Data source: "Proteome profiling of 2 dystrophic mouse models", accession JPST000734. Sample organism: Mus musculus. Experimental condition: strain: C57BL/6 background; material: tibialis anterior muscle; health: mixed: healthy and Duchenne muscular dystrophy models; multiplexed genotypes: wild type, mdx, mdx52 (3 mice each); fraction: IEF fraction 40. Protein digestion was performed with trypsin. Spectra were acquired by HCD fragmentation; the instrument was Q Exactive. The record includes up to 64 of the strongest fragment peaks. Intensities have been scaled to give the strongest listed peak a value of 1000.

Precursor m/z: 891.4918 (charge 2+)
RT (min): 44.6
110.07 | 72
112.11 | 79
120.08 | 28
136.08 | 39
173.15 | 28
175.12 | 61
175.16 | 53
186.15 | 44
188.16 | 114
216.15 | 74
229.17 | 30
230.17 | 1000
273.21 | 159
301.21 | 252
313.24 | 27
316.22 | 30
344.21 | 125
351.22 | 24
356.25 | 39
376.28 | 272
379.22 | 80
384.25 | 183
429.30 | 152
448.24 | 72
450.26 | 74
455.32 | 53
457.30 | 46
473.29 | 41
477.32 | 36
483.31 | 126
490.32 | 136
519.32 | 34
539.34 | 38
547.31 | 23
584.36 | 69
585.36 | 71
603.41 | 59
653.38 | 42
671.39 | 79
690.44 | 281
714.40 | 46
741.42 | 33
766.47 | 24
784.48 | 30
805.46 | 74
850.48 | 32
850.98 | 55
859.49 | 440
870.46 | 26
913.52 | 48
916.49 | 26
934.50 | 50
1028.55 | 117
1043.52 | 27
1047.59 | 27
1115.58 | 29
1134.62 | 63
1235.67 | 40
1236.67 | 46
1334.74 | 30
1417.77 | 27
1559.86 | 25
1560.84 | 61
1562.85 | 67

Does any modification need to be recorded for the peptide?
Yes. Modification(s): a TMT 6/10/11-plex tag on the N-terminus, oxidation on M2 and a TMT 6/10/11-plex tag on K12.

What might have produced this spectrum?
[TMT6plex]-AM[Oxidation]VTSLEDSLNK[TMT6plex]
Est. probability: 0.99

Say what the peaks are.
- y1 +K[TMT6plex], 376.28
- y2 +N, 490.32
- y3 +L, 603.41
- y4 +S, 690.44
- y5 +D, 805.46
- y6 +E, 934.50
- y7 +L, 1047.59
- y8 +S, 1134.62
- y9 +T, 1235.67
- y10 +V, 1334.74
- b1 +[TMT6plex]-A, 301.21
- b2 +M[Oxidation], 448.24
- b3 +V, 547.31
- y2-NH3, 473.29
- y6-H2O, 916.49
- y11-CH4SO, 1417.77
- b2-CH4SO, 384.25
- b3-CH4SO, 483.31
- b4-CH4SO, 584.36
- b5-CH4SO, 671.39
- b6-CH4SO, 784.48
- b7-CH4SO, 913.52
- b8-CH4SO, 1028.55
- b9-CH4SO, 1115.58
- a1, 273.21
- a3, 519.32
- prec-CH4SO++, 859.49
- cleaved tag, 230.17
- y9 13C, 1236.67

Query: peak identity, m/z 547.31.
The identity of the m/z 547.31 peak is b3: the first 3 residues (AMV), charge 1+.

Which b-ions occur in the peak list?
b1, b2 and b3.

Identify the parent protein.
Nucleoprotein TPR (Tpr, F6ZDS4), residues 1041 to 1052.

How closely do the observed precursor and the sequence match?
Calc. m/z 891.4896, error +2.5 ppm.